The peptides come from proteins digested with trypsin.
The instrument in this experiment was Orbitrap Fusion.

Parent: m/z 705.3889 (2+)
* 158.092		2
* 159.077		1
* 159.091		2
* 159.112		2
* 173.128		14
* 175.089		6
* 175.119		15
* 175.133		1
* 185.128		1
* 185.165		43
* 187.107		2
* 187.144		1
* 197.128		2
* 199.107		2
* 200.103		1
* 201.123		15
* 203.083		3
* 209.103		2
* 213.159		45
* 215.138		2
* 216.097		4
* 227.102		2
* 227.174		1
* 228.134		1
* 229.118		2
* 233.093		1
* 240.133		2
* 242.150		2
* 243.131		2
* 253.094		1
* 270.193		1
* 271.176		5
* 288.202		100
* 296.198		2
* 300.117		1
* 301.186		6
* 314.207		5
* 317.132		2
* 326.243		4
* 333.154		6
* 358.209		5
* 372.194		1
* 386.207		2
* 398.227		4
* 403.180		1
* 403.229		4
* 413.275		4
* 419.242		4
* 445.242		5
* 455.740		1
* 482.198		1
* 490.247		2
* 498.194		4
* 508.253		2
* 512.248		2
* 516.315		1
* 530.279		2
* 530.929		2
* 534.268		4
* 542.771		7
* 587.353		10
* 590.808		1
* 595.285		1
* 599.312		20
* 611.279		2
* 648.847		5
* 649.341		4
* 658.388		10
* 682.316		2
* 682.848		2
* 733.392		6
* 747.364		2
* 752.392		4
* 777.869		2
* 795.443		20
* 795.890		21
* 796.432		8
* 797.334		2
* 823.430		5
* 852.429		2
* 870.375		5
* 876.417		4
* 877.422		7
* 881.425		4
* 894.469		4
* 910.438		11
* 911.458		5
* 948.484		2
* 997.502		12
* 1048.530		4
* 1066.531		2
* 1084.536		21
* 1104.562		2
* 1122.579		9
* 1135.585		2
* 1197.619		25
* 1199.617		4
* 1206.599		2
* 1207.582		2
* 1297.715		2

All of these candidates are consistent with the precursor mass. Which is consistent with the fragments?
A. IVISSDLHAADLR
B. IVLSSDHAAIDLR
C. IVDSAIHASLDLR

Result: B, IVLSSDHAAIDLR.

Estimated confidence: 0.99
Peak assignments: y1 +R = 175.119, y2 +L = 288.202, y3 +D = 403.229, y4 +I = 516.315, y5 +A = 587.353, y6 +A = 658.388, y7 +H = 795.443, y7^2+ = 398.227, y8^2+ +D = 455.740, y9 +S = 997.502, y10 +S = 1084.536, y10^2+ = 542.771, y11 +L = 1197.619, y11^2+ = 599.312, y12^2+ +V = 648.847, b2 +IV = 213.159, b3 +L = 326.243, b4 +S = 413.275, b7 +SDH = 752.392, b8 +A = 823.430, b9 +A = 894.469, b11 +ID = 1122.579, y1-NH3 = 158.092, y2-H2O = 270.193, y2-NH3 = 271.176, y3-NH3 = 386.207, y9-H2O^2+ = 490.247, y10-H2O = 1066.531, b11-H2O = 1104.562, a2 = 185.165, internal LS-CO = 173.128, internal AI = 185.128, internal LS = 201.123, internal HA = 209.103, internal ID = 229.118, internal DH = 253.094, internal LSSD = 403.180
Apparently also in the isolation window: AMTGGLGSTWSGPGK/2 at m/z 703.84, with b2 = 203.083, y3 = 301.186, y4 = 358.209, y5 = 445.242, y9 = 876.417